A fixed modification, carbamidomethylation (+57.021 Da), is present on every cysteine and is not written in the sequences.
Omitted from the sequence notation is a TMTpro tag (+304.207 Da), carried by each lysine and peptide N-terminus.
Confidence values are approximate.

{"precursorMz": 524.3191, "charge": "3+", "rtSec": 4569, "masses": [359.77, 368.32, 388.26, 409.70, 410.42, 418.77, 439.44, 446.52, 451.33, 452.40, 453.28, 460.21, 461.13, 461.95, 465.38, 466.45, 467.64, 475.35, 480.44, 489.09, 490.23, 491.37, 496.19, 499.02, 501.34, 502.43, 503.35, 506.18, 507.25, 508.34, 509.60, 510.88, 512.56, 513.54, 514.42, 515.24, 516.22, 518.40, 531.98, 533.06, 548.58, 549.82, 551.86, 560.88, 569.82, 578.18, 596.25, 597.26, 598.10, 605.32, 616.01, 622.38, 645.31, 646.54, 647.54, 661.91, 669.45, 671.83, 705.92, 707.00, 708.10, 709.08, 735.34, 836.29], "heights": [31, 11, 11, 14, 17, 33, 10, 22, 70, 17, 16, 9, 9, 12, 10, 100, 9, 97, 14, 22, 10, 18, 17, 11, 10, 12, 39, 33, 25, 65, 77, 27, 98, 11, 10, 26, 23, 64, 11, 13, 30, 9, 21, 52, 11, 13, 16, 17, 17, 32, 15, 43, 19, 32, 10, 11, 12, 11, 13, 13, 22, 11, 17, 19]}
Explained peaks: 368.32 -> y4^2+ or b4^2+; 418.77 -> y5^2+ or b5^2+; 451.33 -> y1; 452.40 -> y1 M+1; 466.45 -> b6-H2O^2+; 475.35 -> b2 or b6^2+; 508.34 -> y2; 518.40 -> parent-H2O^3+; 560.88 -> b8^2+; 605.32 -> y8^2+; 622.38 -> y3; 735.34 -> b4 or y4
Possible identities:
  GIPYTLNGK, probability 99%
Mods: only the fixed ones
Calculated monoisotopic mass: 1569.9376 Da
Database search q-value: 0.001
Protein match: Acetoacetyl-CoA synthetase (Aacs, Q9D2R0)
Neutral mass: 1569.935 Da
Order not fixed by the main ion series: I2-L6

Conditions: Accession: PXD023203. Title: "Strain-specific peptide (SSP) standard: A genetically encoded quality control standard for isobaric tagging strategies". This sample is of Mus musculus origin. Proteins were digested with trypsin. Peptides were fragmented with CID and the spectra were recorded on Orbitrap Eclipse. Fragment m/z values are accurate only to about 0.5.